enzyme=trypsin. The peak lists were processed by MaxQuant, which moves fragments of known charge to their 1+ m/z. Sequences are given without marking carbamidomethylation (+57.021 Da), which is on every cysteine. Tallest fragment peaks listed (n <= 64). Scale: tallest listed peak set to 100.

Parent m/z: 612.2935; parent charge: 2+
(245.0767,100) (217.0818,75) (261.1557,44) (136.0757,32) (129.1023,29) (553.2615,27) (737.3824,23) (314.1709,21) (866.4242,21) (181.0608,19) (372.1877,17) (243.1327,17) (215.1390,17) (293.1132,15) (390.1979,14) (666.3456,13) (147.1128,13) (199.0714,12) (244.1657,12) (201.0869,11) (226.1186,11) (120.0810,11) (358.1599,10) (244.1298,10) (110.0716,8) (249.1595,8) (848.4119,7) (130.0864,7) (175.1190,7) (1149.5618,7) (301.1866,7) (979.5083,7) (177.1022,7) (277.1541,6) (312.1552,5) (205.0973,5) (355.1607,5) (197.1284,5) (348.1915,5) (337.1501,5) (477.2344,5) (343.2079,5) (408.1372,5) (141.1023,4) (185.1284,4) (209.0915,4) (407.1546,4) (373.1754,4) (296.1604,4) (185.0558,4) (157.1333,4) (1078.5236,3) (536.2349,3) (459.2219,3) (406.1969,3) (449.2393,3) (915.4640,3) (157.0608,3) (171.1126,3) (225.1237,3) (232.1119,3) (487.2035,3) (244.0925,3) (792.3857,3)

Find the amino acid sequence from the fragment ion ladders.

The precursor m/z of 612.2935 at charge 2+ translates to a neutral mass of 1222.572 Da.

Reading the y ions from the C-terminus, with water plus a proton (19.018) as the start:
y1 147.1128: +128.0950 = K
y2 261.1557: +114.0429 = N
y3 390.1979: +129.0422 = E
y4 553.2615: +163.0636 = Y
y5 666.3456: +113.0841 = L/I
y6 737.3824: +71.0368 = A
y7 866.4242: +129.0418 = E
y8 979.5083: +113.0841 = L/I
What is left from the last y ion to MH+: 244.07 = a gap that could be D + E, or M(+15.99) + P

With a proton (1.007) as the starting point, the b ladder from the N-terminus reads:
b2 245.0767: +244.0694 = a gap that could be D + E, or M(+15.99) + P
b3 358.1599: +113.0832 = L/I
b4 487.2035: +129.0436 = E

Reading, N- to C-terminus: (244.0694 Da)LEALYENK (unresolved stretches are given as masses). L = Leu or Ile.

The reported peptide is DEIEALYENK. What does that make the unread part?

DE accounts for the 244.0694 gap (calc. 244.070).
Peptide mass: 1222.572 Da (calculated).

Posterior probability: 0.99
Annotated peaks: 129.1023 (y1-H2O), 130.0864 (y1-NH3), 136.0757 (immonium Y), 147.1128 (y1), 157.1333 (AL-CO internal), 185.1284 (AL internal), 201.0869 (EA internal), 215.1390 (EI-CO internal), 217.0818 (a2), 225.1237 (EI-H2O internal), 243.1327 (EI internal), 244.0925 (EN internal), 244.1298 (y2-NH3), 245.0767 (b2), 249.1595 (LY-CO internal), 261.1557 (y2), 277.1541 (LY internal), 293.1132 (YE internal), 296.1604 (IEA-H2O internal), 314.1709 (IEA internal), 348.1915 (ALY internal), 358.1599 (b3), 372.1877 (y3-H2O), 373.1754 (y3-NH3), 390.1979 (y3), 406.1969 (LYE internal), 407.1546 (YEN internal), 477.2344 (EALY internal), 487.2035 (b4), 536.2349 (y4-NH3), 553.2615 (y4), 666.3456 (y5), 737.3824 (y6), 848.4119 (y7-H2O), 866.4242 (y7), 979.5083 (y8)